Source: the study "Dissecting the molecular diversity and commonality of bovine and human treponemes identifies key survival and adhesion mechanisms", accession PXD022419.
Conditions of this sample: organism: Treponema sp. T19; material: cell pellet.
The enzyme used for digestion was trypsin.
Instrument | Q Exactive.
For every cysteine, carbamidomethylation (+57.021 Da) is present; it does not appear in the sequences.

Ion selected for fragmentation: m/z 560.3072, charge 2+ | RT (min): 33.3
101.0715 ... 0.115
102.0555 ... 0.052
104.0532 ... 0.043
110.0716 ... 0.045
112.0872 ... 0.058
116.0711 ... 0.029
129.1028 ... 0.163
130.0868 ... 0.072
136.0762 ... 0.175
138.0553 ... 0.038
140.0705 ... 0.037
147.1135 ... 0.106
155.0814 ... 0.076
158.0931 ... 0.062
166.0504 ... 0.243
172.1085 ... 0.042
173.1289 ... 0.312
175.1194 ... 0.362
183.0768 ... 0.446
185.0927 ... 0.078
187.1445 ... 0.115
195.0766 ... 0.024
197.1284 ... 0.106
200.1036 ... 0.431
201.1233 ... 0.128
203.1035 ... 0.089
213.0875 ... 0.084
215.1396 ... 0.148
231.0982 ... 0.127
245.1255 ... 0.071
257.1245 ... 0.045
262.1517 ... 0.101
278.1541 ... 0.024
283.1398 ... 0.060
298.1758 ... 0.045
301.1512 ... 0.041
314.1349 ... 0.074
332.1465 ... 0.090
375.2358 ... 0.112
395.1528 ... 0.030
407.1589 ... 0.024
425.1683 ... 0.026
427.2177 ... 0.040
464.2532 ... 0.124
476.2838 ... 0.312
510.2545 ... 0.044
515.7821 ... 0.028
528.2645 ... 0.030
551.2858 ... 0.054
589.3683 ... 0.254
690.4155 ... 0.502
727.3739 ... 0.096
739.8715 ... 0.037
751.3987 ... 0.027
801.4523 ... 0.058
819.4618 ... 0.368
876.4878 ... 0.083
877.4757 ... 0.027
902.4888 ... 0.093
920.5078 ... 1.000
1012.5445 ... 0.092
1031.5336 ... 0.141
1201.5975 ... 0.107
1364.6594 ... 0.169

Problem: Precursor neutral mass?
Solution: 1118.600 Da, calculated as (m/z − 1.00728) × 2.

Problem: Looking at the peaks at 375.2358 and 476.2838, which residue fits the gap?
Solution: Observed 101.0480, residue mass 101.0477, matched to threonine (T).

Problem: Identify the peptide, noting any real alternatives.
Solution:
1) AQTETLTLSR (99%)

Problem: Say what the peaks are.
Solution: 175.12 = y1 | 262.15 = y2 | 375.24 = y3 | 476.28 = y4 | 589.37 = y5 | 690.42 = y6 | 819.46 = y7 | 920.51 = y8 | 200.10 = b2 | 301.15 = b3 | 158.09 = y1-NH3 | 245.13 = y2-NH3 | 801.45 = y7-H2O | 902.49 = y8-H2O | 1031.53 = y9-NH3 | 515.78 = y9-H2O++ | 183.08 = b2-NH3 | 283.14 = b3-H2O | 172.11 = a2 | 173.13 = LS-CO internal | 187.14 = TL-CO internal | 197.13 = TL-H2O internal | 201.12 = LS internal | 203.10 = TE-CO internal | 213.09 = TE-H2O internal | 215.14 = TL internal | 231.10 = TE internal | 314.13 = TET-H2O internal | 332.15 = TET internal | 101.07 = Imm-Q | 102.06 = Imm-E | 112.09 = Imm-R-NH3

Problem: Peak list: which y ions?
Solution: y1, y2, y3, y4, y5, y6, y7 and y8.